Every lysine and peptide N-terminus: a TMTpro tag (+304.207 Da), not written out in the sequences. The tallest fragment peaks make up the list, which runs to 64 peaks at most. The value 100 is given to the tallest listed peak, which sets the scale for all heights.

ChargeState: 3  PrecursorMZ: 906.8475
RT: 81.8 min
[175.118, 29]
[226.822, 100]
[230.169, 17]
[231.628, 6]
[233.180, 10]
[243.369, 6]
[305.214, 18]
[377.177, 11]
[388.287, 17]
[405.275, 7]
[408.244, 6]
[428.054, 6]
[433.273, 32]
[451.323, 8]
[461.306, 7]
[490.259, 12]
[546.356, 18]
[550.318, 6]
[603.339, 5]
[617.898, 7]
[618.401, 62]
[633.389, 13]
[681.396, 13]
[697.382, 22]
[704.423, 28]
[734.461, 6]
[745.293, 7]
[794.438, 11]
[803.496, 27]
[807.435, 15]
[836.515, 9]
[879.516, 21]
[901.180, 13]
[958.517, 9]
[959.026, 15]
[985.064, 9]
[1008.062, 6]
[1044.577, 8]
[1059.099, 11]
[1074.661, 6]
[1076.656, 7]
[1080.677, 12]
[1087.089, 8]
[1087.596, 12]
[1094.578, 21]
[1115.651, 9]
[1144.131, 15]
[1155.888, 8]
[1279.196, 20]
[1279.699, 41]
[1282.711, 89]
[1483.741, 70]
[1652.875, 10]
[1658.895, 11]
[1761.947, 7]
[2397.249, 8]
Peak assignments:
mz,ion
175.118,y1 +R
377.177,y3 +SD
490.259,y4 +I
603.339,y5 +L
807.435,y7 +GF
1094.578,y10 +TSV
1483.741,y13 +PYE
958.517,y14^2 +K
1008.062,y15^2 +V
1087.089,y17^2 +SA
433.273,b1 +Q
546.356,b2 +I
633.389,b3 +S
704.423,b4 +A
803.496,b5 +V
618.401,b6^2 +K
985.064,b13^2
405.275,a1
901.180,p-17^3
305.214,cleaved tag
959.026,y14^2 13C
1087.596,y17^2 13C
Putative IDs:
1) QISAVKPYETSVGFLISDR (99%)
Modifications: only the fixed ones
Mass error: -1.6 ppm
Matched intensity: 45%
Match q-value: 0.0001
Taxon: Bdellovibrio bacteriovorus
Residues the ladder does not order: P7-E9, T10-V12, S17-D18

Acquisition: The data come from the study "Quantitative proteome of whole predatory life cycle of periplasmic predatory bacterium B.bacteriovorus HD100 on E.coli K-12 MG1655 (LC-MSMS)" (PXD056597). organism=Bdellovibrio bacteriovorus HD100. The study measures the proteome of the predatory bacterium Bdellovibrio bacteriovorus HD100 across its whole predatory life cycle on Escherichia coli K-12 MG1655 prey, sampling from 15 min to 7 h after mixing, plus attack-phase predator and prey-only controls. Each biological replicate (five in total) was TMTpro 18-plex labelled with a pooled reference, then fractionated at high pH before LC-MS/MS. Recorded for this sample: strain: HD100 and K-12 MG1655; material: cell pellet; genotype: wild type; medium: Ca/HEPES buffer. Cleavage enzyme: trypsin. Mass spectrometer: Orbitrap Fusion Lumos.